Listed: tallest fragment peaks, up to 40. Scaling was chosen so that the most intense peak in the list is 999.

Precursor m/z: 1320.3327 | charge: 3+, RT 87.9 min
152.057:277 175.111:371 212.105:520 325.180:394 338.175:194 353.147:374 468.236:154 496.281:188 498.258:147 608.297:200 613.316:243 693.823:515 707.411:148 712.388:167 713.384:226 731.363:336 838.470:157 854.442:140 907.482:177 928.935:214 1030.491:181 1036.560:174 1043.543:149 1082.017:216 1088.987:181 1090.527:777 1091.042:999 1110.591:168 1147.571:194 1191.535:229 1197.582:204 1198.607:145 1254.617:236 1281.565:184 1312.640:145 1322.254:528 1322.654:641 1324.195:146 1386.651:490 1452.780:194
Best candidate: AELDAIQAELDGILLTIPNLPDASVPVGASEDDNVEVR
Posterior probability: 0.60
Measured neutral mass: 3957.976 Da
Annotated peaks:
int PNLPDA 608.297
b6 613.316
y13++ 693.823
y6 731.363
y21-NH3++ 1082.017
y21++ 1090.527
y23++ 1197.582
b13-NH3 1322.654
y13 1386.651
b14 1452.780

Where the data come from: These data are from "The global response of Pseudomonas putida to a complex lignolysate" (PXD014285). The sample was obtained from Pseudomonas putida KT2440. The sample: strain: KT2440; material: cell pellet; time: 10 hours. Digestion protease: trypsin. The mass spectrometer used for acquisition was 6550 iFunnel Q-TOF LC/MS.